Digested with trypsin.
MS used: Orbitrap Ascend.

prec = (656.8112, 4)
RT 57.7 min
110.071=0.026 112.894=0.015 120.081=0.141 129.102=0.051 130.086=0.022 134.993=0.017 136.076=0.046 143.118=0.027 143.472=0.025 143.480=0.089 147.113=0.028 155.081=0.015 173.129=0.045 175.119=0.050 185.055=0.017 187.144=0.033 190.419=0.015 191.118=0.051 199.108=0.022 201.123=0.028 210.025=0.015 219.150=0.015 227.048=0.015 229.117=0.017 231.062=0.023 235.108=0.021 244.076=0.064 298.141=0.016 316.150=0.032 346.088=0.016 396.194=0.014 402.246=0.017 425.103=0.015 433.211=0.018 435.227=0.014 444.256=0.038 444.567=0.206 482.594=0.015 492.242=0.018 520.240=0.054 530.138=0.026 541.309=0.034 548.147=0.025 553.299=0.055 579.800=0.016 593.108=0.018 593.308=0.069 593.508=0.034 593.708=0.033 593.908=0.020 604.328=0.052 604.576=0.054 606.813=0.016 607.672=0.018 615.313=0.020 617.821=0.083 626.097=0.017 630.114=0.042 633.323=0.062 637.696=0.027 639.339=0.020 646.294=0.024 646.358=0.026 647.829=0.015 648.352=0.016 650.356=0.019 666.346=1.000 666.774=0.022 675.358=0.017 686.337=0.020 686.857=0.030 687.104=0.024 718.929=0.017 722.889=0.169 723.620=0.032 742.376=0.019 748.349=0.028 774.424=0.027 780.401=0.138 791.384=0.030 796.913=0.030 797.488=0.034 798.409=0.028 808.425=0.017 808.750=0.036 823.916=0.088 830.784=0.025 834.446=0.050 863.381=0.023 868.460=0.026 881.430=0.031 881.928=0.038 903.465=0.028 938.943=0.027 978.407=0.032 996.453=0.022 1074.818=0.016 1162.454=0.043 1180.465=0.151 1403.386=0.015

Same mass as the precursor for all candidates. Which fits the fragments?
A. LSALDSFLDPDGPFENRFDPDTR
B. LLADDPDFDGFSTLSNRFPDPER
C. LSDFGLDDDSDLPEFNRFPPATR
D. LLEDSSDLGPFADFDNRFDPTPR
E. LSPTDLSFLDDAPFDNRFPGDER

Option C: LSDFGLDDDSDLPEFNRFPPATR.

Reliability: 99%
Annotated peaks: imm(F) 120.081, a2 173.129, y1 175.119, b2 201.123, internal LD 229.117, internal DD 231.062, b3-H2O 298.141, b3 316.150, internal DDD 346.088, internal DFGL 433.211, y4 444.256, y11^3 444.567, a5 492.242, b5 520.240, y5 541.309, y9^2 553.299, b6-H2O 615.313, y10^2 617.821, b6 633.323, y11^2 666.346, y12^2 722.889, b7 748.349, y13^2 780.401, internal PEFNRF 791.384, y14^2 823.916, b8 863.381, y15^2 881.430, y15^2 isotope 881.928, y16^2 938.943, b9 978.407, y17^2 996.453, b11-H2O 1162.454, b11 1180.465